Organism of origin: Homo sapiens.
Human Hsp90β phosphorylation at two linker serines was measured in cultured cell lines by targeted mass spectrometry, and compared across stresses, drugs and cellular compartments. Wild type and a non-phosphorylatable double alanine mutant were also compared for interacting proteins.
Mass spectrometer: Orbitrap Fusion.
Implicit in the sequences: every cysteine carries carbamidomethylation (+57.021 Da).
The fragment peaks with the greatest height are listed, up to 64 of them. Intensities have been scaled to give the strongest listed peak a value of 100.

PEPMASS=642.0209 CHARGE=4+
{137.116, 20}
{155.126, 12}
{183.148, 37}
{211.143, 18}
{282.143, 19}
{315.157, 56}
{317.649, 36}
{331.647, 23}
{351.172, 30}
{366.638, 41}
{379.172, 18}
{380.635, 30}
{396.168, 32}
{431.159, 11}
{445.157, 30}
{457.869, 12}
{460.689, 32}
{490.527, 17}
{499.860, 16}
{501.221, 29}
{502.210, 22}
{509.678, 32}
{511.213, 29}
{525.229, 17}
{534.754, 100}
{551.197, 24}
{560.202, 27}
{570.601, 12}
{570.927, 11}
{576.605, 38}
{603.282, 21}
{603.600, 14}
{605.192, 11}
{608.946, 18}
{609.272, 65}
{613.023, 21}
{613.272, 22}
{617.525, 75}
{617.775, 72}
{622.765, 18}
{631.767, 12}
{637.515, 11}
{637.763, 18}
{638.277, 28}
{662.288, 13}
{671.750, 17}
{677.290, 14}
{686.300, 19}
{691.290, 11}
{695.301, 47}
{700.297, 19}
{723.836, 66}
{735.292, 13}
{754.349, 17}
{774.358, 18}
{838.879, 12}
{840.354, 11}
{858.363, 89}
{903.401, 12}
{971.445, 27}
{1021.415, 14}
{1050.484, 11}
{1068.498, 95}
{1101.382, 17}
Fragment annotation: y1 +K[+8.0142] (155.126), y2 +C (315.157), y4 +GE (501.221), y5 +H (638.277), y6 +G (695.301), y7 +Y (858.363), y8 +L (971.445), y9 +P (1068.498), y9^2+ (534.754), y10^2+ +H (603.282), y13^2+ +PGS (723.836), y14^2+ +T (774.358), y15^2+ +E (838.879), y16^2+ +E (903.401), b2 +R[+10.0083]D (282.143), b6^2+ (380.635), b7^2+ +E (445.157), b8^2+ +E (509.678), b9^2+ +T (560.202), b13^3+ (499.860), y1-H2O (137.116), y7-H2O (840.354), y9-H2O (1050.484), b5-H3PO4 (525.229), b5-H2O (605.192), b6-H3PO4 (662.288), b6-H3PO4^2+ (331.647), b7-H3PO4^2+ (396.168), b8-H3PO4^2+ (460.689), b9-H3PO4 (1021.415), b9-H2O (1101.382), b9-H3PO4^2+ (511.213), b9-H2O^2+ (551.197), b12-H3PO4^2+ (631.767), b12-H2O^2+ (671.750), b13-H3PO4^2+ (700.297), p-H3PO4^4+ (617.525), p-H2O^4+ (637.515), p-NH3^4+ (637.763), int. PL-CO (183.148), int. PL (211.143), int. PGSH (379.172), p-H3PO4^4+ M+1 (617.775)
Top candidate: R[+10.0083]DS[+79.9663]SSHEETPGSHPLYGHGECK[+8.0142], 0.70; R[+10.0083]DSS[+79.9663]SHEETPGSHPLYGHGECK[+8.0142], 0.20; R[+10.0083]DSSS[+79.9663]HEETPGSHPLYGHGECK[+8.0142], 0.10
From protein: Forkhead box protein P4 (FOXP4, Q8IVH2)
Protein positions: 289-310
Protein's organism: Homo sapiens
Measured neutral mass: 2564.054 Da